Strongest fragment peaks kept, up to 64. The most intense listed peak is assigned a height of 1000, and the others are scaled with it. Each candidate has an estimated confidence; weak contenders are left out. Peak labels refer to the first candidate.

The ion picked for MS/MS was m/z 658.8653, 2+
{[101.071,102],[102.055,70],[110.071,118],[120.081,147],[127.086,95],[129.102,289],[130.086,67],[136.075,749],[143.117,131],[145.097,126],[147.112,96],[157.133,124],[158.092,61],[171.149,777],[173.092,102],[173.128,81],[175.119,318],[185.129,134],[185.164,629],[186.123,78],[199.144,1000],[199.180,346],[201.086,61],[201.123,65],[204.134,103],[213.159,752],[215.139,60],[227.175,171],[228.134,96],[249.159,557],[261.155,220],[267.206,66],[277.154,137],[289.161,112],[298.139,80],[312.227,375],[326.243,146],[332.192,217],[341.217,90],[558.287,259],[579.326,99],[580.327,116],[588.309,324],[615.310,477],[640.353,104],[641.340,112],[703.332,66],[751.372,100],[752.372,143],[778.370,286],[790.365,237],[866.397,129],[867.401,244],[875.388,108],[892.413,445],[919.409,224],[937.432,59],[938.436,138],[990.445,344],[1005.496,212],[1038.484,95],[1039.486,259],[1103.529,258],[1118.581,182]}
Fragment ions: [(147.11, "y1 +K"), (204.13, "y2 +G"), (558.29, "y5 +PE(cam)A"), (615.31, "y6 +G"), (778.37, "y7 +Y"), (892.41, "y8 +N"), (1005.50, "y9 +I"), (1118.58, "y10 +L"), (199.14, "b2 +VV"), (312.23, "b3 +L"), (129.10, "y1-18"), (130.09, "y1-17"), (186.12, "y2-18"), (875.39, "y8-17"), (171.15, "a2"), (326.24, "int. VLI"), (341.22, "int. LIN"), (136.08, "Imm-Y")]
First choice: VVLINYGPE(cam)AGK - 0.35 or something else - 0.65
Observed mass: 1315.716 Da

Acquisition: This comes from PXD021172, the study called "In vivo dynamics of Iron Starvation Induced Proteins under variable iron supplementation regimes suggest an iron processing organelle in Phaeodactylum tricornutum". The origin of the sample is Phaeodactylum tricornutum. Sample conditions: material: cells. Cleavage enzyme: trypsin. The data come from Q Exactive Plus.